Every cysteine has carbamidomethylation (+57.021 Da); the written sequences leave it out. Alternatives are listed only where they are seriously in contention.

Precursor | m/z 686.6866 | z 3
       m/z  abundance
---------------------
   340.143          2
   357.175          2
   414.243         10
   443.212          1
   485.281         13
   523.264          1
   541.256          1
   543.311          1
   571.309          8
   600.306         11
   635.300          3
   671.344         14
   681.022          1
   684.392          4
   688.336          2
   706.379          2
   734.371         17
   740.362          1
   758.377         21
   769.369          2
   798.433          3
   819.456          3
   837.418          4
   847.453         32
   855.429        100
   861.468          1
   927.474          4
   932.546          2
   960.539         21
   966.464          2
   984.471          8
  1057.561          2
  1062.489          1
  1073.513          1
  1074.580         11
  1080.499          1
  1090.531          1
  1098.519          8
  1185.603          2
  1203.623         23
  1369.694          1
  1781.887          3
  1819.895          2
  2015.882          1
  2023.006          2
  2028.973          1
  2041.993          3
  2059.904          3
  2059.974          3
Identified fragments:
| m/z | ion |
|---|---|
| 414.24 | y4 |
| 485.28 | y5 +A |
| 600.31 | y6 +D |
| 671.34 | y7 +A |
| 758.38 | y8 +S |
| 855.43 | y9 +P |
| 984.47 | y10 +E |
| 1098.52 | y11 +N |
| 1781.89 | y17 |
| 635.30 | b5 |
| 734.37 | b6 +V |
| 847.45 | b7 +I |
| 960.54 | b8 +L |
| 1074.58 | b9 +N |
| 1203.62 | b10 +E |
| 740.36 | y8-H2O |
| 837.42 | y9-H2O |
| 966.46 | y10-H2O |
| 1080.50 | y11-H2O |
| 1057.56 | b9-NH3 |
| 1185.60 | b10-H2O |
| 1369.69 | b12-H2O |
| 706.38 | a6 |
| 819.46 | a7 |
| 932.55 | a8 |
| 357.18 | int(LNE) |
| 443.21 | int(DDVI) |
Candidates, best first:
- YIKDDVILNEPSADAPAAR: 99%
Chemical formula: C90H144N24O31; Monoisotopic mass: 2057.0429 Da; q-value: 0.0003; Protein match: Integral membrane protein 2B (Itm2b, O89051); Protein's organism: Mus musculus; Neutral mass: 2057.038 Da

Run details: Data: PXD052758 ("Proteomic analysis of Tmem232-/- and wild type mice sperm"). Source species: Mus musculus. The enzyme used for digestion was trypsin. Instrument = timsTOF Pro. The peak lists were processed by MaxQuant, which moves fragments of known charge to their 1+ m/z.